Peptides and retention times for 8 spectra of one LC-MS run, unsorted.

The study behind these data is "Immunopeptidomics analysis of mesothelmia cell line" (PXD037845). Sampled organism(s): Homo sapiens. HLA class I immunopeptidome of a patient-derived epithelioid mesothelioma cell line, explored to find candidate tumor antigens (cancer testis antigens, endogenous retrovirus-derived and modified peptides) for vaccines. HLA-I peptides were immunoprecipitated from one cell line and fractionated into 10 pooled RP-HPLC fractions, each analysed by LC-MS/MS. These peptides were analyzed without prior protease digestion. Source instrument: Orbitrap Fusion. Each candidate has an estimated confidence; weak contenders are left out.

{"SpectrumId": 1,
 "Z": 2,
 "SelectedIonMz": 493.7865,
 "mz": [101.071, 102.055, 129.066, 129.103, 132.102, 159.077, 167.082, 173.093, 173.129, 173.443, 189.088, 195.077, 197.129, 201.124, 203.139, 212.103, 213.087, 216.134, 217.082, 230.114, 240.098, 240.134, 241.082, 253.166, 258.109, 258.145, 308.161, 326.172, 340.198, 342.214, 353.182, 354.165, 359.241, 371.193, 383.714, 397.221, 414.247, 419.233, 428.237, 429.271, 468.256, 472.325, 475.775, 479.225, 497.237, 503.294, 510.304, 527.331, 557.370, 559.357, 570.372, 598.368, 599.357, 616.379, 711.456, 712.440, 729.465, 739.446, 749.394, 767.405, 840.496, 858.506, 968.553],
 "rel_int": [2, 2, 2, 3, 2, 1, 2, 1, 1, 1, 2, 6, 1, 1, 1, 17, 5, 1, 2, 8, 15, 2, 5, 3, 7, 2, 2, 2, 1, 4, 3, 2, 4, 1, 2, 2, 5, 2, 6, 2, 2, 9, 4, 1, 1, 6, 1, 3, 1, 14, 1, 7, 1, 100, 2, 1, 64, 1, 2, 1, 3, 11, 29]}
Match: QEIGSLRAL, probability 99%
Peak assignments: a(1) = 101.071 | immonium E = 102.055 | y(1) = 132.102 | int. SL-28 = 173.129 | int. SL = 201.124 | y(2) = 203.139 | a(2) = 230.114 | b(2)-18 = 240.098 | int. IGS-18 = 240.134 | b(2)-17 = 241.082 | b(2) = 258.109 | int. IGS = 258.145 | y(3)-17 = 342.214 | b(3)-18 = 353.182 | b(3)-17 = 354.165 | y(3) = 359.241 | b(3) = 371.193 | b(7)-18^2 = 383.714 | int. GSLR = 414.247 | b(8)-18^2 = 419.233 | b(8)^2 = 428.237 | y(4) = 472.325 | b(5)-18 = 497.237 | y(5) = 559.357 | y(6)-18 = 598.368 | y(6)-17 = 599.357 | y(6) = 616.379 | y(7)-18 = 711.456 | y(7)-17 = 712.440 | y(7) = 729.465 | b(7)-17 = 767.405 | y(8)-18 = 840.496 | y(8) = 858.506
Elution time: 47.5 minutes

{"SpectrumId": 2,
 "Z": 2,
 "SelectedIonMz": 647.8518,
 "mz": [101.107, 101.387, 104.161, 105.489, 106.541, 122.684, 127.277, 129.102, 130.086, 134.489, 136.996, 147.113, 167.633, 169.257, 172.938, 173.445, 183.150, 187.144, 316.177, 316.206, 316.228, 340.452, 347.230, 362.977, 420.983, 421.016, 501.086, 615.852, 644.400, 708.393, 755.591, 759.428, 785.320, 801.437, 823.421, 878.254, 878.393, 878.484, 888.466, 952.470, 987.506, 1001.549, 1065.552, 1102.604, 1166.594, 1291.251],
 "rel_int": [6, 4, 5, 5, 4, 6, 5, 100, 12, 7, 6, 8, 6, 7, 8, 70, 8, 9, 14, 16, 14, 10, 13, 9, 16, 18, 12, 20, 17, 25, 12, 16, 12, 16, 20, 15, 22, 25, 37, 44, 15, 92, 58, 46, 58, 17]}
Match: KTIEDTLM(+15.99)TVK, probability 99%
Peak assignments: a(1) = 101.107 | y(1)-18 = 129.102 | y(1)-17 = 130.086 | y(1) = 147.113 | y(3) = 347.230 | prec-64^2 = 615.852 | y(6)-64 = 644.400 | y(6) = 708.393 | y(7)-64 = 759.428 | b(7) = 801.437 | y(7) = 823.421 | y(8)-64 = 888.466 | y(8) = 952.470 | y(9)-64 = 1001.549 | y(9) = 1065.552 | y(10)-64 = 1102.604 | y(10) = 1166.594
Elution time: 38.4 minutes

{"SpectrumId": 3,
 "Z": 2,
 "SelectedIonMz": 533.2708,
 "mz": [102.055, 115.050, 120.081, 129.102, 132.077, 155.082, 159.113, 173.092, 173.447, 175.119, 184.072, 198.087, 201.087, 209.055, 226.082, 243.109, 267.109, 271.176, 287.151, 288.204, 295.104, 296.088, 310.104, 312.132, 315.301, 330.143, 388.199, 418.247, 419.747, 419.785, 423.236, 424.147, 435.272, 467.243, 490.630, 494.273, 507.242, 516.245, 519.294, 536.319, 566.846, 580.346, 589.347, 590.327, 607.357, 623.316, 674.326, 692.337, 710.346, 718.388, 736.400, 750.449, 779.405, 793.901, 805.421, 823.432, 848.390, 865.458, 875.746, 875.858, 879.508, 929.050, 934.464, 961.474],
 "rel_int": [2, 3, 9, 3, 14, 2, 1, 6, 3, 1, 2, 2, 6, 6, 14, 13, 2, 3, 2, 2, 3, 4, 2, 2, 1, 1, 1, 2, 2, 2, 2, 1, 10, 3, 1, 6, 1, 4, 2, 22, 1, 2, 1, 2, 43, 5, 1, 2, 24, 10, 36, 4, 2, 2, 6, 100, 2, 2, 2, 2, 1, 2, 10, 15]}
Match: NQSEATFRL, probability 99%
Peak assignments: immonium E = 102.055 | immonium F = 120.081 | int. AT-18 = 155.082 | int. AT = 173.092 | int. EA = 201.087 | b(2)-17 = 226.082 | b(2) = 243.109 | y(2)-17 = 271.176 | y(2) = 288.204 | b(3)-18 = 312.132 | b(3) = 330.143 | y(3)-17 = 418.247 | y(3) = 435.272 | y(8)-18^2 = 467.243 | y(4)-17 = 519.294 | y(4) = 536.319 | y(5)-18 = 589.347 | y(5)-17 = 590.327 | y(5) = 607.357 | y(6)-18 = 718.388 | y(6) = 736.400 | y(7)-18 = 805.421 | y(7) = 823.432 | y(8)-17 = 934.464
Elution time: 43.5 minutes

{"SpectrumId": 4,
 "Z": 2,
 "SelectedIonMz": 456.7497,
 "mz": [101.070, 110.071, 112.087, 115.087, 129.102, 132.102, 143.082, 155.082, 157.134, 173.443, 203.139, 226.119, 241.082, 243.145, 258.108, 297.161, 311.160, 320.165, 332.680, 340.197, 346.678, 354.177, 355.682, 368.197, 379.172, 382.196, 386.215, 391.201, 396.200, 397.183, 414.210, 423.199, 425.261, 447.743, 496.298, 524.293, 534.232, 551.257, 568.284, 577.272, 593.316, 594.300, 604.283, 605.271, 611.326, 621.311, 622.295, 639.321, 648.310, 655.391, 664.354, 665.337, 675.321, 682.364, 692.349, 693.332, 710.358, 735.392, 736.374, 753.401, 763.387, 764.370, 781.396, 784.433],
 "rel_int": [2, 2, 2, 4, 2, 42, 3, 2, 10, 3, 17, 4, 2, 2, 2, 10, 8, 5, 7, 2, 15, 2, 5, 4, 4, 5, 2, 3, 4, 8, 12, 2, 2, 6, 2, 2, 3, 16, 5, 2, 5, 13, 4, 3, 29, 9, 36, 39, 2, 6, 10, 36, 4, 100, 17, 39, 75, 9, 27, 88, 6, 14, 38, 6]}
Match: QERPGAAAI, probability 99%
Peak assignments: a(1) = 101.070 | immonium R-17 = 112.087 | int. AA-28 = 115.087 | y(1) = 132.102 | int. AA = 143.082 | int. PG = 155.082 | y(2) = 203.139 | int. PGA = 226.119 | b(2)-17 = 241.082 | b(2) = 258.108 | b(6)-18^2 = 311.160 | b(6)^2 = 320.165 | b(7)-18^2 = 346.678 | b(7)^2 = 355.682 | b(8)-18^2 = 382.196 | a(3) = 386.215 | b(8)^2 = 391.201 | b(3)-18 = 396.200 | b(3)-17 = 397.183 | b(3) = 414.210 | prec-18^2 = 447.743 | b(5)-17 = 551.257 | b(5) = 568.284 | a(6) = 611.326 | b(6)-18 = 621.311 | b(6)-17 = 622.295 | b(6) = 639.321 | y(7) = 655.391 | a(7) = 682.364 | b(7)-18 = 692.349 | b(7)-17 = 693.332 | b(7) = 710.358 | a(8) = 753.401 | b(8)-18 = 763.387 | b(8)-17 = 764.370 | b(8) = 781.396 | y(8) = 784.433
Elution time: 25.9 minutes

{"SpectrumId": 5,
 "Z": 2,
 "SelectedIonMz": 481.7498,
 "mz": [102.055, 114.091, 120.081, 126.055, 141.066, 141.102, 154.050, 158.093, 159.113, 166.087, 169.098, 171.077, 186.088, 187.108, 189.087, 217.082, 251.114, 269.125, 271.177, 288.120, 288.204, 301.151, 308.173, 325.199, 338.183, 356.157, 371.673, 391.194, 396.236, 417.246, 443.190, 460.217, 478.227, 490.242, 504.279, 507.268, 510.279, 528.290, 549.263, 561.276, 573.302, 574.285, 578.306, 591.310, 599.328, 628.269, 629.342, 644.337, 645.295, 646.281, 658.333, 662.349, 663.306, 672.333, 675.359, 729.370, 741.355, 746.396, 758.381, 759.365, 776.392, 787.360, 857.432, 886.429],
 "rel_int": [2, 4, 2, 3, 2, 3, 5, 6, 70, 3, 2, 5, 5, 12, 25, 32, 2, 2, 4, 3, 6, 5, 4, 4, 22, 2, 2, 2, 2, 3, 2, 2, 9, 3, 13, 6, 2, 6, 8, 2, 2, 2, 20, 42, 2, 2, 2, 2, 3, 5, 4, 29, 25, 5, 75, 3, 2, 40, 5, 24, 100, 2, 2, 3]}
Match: SVNASSERL, probability 99%
Peak assignments: immonium E = 102.055 | y(1)-18 = 114.091 | int. NA-28 = 158.093 | a(2) = 159.113 | b(2)-18 = 169.098 | int. NA = 186.088 | b(2) = 187.108 | y(2)-17 = 271.177 | y(2) = 288.204 | b(3) = 301.151 | y(3) = 417.246 | int. SSER = 460.217 | y(4) = 504.279 | y(5)-18 = 573.302 | y(5)-17 = 574.285 | y(5) = 591.310 | y(6)-18 = 644.337 | y(6) = 662.349 | y(7)-18 = 758.381 | y(7)-17 = 759.365 | y(7) = 776.392
Probably co-isolated: SEAPARQGF (2+), giving y(1) = 166.087 | b(2) = 217.082 | b(3) = 288.120 | y(4) = 507.268 | y(5) = 578.306 | y(6) = 675.359 | y(7) = 746.396
Elution time: 25.5 minutes

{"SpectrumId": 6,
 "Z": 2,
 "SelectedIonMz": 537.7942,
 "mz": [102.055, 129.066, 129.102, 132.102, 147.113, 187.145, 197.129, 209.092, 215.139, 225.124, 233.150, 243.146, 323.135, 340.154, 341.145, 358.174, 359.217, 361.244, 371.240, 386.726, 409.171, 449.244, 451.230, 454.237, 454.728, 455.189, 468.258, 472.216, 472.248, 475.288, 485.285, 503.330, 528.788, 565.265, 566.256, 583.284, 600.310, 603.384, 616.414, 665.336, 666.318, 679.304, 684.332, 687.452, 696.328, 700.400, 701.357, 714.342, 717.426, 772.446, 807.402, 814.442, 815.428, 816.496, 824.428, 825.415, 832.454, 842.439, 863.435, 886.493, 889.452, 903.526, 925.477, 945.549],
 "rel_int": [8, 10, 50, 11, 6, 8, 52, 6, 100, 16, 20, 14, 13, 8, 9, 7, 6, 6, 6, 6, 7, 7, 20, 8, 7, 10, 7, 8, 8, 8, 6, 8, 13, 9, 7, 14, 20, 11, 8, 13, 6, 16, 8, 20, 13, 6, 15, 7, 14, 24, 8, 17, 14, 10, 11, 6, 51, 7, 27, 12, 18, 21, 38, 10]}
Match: EIDNKNKTI, probability 99%
Peak assignments: a(1) = 102.055 | y(1) = 132.102 | a(2) = 215.139 | b(2)-18 = 225.124 | y(2) = 233.150 | int. NK = 243.146 | b(3)-18 = 340.154 | int. DNK = 358.174 | y(6)^2 = 359.217 | y(3) = 361.244 | int. KNK = 371.240 | int. DNKN = 472.216 | b(8)^2 = 472.248 | y(4) = 475.288 | int. NKNK = 485.285 | prec-18^2 = 528.788 | y(5) = 603.384 | b(6)-18 = 696.328 | y(6)-17 = 700.400 | b(6) = 714.342 | y(6) = 717.426 | y(7)-18 = 814.442 | y(7)-17 = 815.428 | b(7)-18 = 824.428 | b(7)-17 = 825.415 | y(7) = 832.454 | b(7) = 842.439 | b(8)-18 = 925.477
Elution time: 24.6 minutes

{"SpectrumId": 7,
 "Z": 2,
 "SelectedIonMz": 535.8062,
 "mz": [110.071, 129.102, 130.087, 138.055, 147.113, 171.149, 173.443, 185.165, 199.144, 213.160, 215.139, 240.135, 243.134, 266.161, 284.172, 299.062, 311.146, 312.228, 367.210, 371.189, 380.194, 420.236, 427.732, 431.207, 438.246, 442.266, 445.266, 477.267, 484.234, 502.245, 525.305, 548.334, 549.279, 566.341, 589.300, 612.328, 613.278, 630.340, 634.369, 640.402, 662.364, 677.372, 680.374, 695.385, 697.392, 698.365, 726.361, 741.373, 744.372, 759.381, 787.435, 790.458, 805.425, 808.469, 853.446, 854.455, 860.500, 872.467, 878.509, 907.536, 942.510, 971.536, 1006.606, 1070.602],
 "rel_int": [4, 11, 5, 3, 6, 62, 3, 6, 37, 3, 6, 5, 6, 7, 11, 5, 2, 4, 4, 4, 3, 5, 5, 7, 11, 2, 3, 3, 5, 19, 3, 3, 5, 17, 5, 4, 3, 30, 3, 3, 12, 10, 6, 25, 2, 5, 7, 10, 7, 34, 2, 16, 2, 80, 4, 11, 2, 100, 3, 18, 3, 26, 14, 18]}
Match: VVLEKAM(+15.99)HK, probability 99%
Peak assignments: immonium H = 110.071 | y(1)-18 = 129.102 | y(1)-17 = 130.087 | y(1) = 147.113 | a(2) = 171.149 | int. VL-28 = 185.165 | b(2) = 199.144 | int. VL = 213.160 | int. LE-28 = 215.139 | int. LE = 243.134 | y(2)-18 = 266.161 | y(2) = 284.172 | b(3) = 312.228 | y(3)-64 = 367.210 | y(6)-18^2 = 371.189 | y(6)^2 = 380.194 | y(7)-18^2 = 427.732 | y(3) = 431.207 | y(4)-64 = 438.246 | int. LEKA = 442.266 | y(8)-18^2 = 477.267 | y(4)-18 = 484.234 | y(4) = 502.245 | y(5)-64 = 566.341 | y(5) = 630.340 | b(6) = 640.402 | y(6)-64 = 695.385 | y(6)-18 = 741.373 | y(6) = 759.381 | b(7) = 787.435 | y(7)-64 = 808.469 | y(7)-18 = 854.455 | b(8)-64 = 860.500 | y(7) = 872.467 | y(8)-64 = 907.536 | y(8) = 971.536 | prec = 1070.602
Elution time: 19.1 minutes

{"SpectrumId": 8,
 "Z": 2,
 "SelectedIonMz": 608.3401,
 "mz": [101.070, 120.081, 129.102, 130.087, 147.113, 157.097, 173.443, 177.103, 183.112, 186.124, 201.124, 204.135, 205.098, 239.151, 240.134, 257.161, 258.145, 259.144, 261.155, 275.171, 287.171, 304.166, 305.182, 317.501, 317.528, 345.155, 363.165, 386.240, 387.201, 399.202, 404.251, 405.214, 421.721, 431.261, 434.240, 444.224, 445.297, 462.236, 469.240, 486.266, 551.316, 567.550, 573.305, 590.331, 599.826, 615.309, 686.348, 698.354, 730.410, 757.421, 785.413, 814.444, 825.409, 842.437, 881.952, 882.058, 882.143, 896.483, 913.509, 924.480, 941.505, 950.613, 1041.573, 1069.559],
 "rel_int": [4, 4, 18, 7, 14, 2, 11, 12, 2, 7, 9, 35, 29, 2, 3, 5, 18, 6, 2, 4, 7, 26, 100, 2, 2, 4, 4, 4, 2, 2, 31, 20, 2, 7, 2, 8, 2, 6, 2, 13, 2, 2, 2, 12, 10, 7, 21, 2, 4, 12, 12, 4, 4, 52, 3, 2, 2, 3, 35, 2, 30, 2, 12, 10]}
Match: RTLDEAVGVQK, probability 99%
Peak assignments: immonium Q = 101.070 | y(1)-18 = 129.102 | y(1)-17 = 130.087 | y(1) = 147.113 | y(2)-18 = 257.161 | y(2)-17 = 258.145 | y(2) = 275.171 | b(8)^2 = 421.721 | y(4) = 431.261 | b(4)-17 = 469.240 | b(4) = 486.266 | prec-17^2 = 599.826 | b(5) = 615.309 | b(6) = 686.348 | y(7) = 730.410 | a(7) = 757.421 | b(7) = 785.413 | a(8) = 814.444 | b(8)-17 = 825.409 | b(8) = 842.437 | a(9) = 913.509 | b(9)-17 = 924.480 | b(9) = 941.505 | a(10) = 1041.573 | b(10) = 1069.559
Elution time: 26.8 minutes